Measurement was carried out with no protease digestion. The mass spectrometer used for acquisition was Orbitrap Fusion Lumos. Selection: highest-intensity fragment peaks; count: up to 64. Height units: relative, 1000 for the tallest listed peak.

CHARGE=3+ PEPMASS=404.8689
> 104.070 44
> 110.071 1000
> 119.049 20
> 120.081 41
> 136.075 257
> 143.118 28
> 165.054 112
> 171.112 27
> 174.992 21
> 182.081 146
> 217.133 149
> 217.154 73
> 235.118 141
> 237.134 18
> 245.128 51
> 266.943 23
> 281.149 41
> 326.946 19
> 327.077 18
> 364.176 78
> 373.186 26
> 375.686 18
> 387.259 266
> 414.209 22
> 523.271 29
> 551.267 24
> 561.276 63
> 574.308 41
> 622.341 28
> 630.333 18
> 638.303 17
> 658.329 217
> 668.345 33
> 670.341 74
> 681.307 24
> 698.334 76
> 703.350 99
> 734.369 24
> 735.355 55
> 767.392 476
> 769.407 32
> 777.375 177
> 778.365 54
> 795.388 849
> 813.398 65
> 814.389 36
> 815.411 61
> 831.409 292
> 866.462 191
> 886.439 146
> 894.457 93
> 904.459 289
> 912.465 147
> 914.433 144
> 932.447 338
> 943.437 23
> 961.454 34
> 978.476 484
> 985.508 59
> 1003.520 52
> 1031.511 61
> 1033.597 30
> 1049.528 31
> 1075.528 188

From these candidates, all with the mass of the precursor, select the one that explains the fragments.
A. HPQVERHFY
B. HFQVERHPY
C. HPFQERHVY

C = HPFQERHVY. Matches among the b and y ions: 5 for A, 3 for B and 11 for C.

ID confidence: 99%
Annotation:
- immonium H, 110.071
- b_6, 795.388
- y_7, 978.476
- a_6, 767.392
- b_7, 932.447
- y_6, 831.409
- immonium Y, 136.075
- int PFQER, 658.329
- y_8, 1075.528
- b_6-18, 777.375
- int PF-28, 217.133
- y_1, 182.081
- b_7-18, 914.433
- b_2, 235.118
- y_5, 703.350
- b_3-18, 364.176
- y_6-18, 813.398
- int FQER, 561.276
- b_8, 1031.511
- b_6-17, 778.365
- a_8, 1003.520
- int PF, 245.128
- y_2, 281.149
- immonium F, 120.081
- y_4, 574.308
- y_6-17, 814.389
- y_7-17, 961.454
- int PFQ, 373.186
- int QERH, 551.267
- int QER, 414.209
- int HV, 237.134